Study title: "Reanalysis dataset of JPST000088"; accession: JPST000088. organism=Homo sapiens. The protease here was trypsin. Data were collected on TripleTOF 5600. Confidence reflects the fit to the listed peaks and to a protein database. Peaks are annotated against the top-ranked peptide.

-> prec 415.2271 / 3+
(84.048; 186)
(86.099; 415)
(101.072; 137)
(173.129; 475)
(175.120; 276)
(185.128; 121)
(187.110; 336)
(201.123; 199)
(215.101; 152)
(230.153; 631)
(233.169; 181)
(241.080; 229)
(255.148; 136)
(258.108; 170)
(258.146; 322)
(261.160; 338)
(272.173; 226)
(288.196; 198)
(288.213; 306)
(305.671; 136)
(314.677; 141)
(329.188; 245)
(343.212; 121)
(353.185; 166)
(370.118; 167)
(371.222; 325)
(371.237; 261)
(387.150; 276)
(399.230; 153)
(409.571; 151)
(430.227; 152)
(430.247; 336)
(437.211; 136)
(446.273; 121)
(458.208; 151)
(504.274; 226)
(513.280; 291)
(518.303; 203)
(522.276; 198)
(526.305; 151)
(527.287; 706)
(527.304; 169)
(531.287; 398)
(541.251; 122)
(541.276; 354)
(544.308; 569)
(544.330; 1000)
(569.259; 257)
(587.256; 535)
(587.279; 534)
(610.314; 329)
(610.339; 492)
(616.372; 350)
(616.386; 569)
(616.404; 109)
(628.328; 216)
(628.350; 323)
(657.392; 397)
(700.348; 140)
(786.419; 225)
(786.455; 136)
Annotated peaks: [(175.120, "y1 +R"), (544.330, "y4 +QQL"), (657.392, "y5 +L"), (786.455, "y6 +E"), (522.276, "y8^2 +QE"), (201.123, "b2 +SI"), (329.188, "b3 +Q"), (587.256, "b5 +EE"), (700.348, "b6 +L"), (399.230, "y3-NH3"), (526.305, "y4-H2O"), (527.287, "y4-NH3"), (513.280, "y8-H2O^2"), (569.259, "b5-H2O"), (173.129, "a2"), (387.150, "internal QEE"), (86.099, "imm. L/I"), (101.072, "imm. Q")]
Leading candidate: SIQEELQQLR
P(correct): 99%
Modified residues: none
Formula: C52H90N16O19
Theoretical neutral mass: 1242.6568 Da
Explained intensity: 35%
Backbone bonds with an ion: 6 of 9
Taxon: Homo sapiens
Observed mass: 1242.659 Da